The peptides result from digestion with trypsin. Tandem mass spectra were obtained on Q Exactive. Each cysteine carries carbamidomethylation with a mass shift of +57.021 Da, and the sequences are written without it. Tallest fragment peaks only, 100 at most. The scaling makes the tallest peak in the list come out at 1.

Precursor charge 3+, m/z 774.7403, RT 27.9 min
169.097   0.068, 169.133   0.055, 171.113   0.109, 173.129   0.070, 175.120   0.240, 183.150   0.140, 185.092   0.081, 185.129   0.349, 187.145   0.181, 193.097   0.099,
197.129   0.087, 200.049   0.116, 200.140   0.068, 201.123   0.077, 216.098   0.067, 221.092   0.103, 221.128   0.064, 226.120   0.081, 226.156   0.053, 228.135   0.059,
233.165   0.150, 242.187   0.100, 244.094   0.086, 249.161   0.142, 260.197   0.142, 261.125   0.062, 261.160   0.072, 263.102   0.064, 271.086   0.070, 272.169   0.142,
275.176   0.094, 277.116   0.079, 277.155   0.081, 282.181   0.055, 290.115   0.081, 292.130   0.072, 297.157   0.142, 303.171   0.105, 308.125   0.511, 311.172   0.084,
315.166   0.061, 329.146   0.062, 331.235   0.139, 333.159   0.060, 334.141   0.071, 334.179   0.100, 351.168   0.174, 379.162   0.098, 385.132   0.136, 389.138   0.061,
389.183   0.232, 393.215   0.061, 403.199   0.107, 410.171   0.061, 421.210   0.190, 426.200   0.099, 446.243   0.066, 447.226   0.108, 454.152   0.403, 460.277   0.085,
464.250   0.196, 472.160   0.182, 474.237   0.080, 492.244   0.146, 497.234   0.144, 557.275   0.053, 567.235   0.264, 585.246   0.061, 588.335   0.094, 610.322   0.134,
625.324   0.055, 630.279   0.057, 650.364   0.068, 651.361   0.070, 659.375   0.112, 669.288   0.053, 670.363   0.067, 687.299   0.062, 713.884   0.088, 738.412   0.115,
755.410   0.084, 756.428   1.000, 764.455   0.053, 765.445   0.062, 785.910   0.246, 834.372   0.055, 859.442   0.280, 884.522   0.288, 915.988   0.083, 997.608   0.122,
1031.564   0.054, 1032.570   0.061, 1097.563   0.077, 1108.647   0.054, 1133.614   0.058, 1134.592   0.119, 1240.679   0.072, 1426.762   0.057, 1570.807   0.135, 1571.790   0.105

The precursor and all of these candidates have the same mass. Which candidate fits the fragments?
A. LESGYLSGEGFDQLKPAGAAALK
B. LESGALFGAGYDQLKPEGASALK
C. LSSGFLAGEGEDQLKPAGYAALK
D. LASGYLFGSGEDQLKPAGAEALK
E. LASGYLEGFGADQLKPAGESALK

It's D: LASGYLFGSGEDQLKPAGAEALK.

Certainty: 99%
Fragment ions: b2 at 185.13; int ASG at 216.10; int PAG at 226.12; y2-H2O at 242.19; y2 at 260.20; int SGY-H2O at 290.12; int FGS at 292.13; int PAGA at 297.16; int SGY at 308.13; b4-H2O at 311.17; int AGAE at 329.15; y3 at 331.24; int GYL at 334.18; int ASGY at 379.16; int SGYL at 421.21; int PAGAE at 426.20; y4 at 460.28; a5 at 464.25; b5-H2O at 474.24; b5 at 492.24; int PAGAEA at 497.23; y6 at 588.34; y7 at 659.38; y14^2 at 713.88; y8-H2O at 738.41; y8 at 756.43; y16^2 at 785.91; y17^2 at 859.44; y9 at 884.52; y18^2 at 915.99; y10 at 997.61; y11-NH3 at 1108.65; y12 at 1240.68; y14 at 1426.76; y16 at 1570.81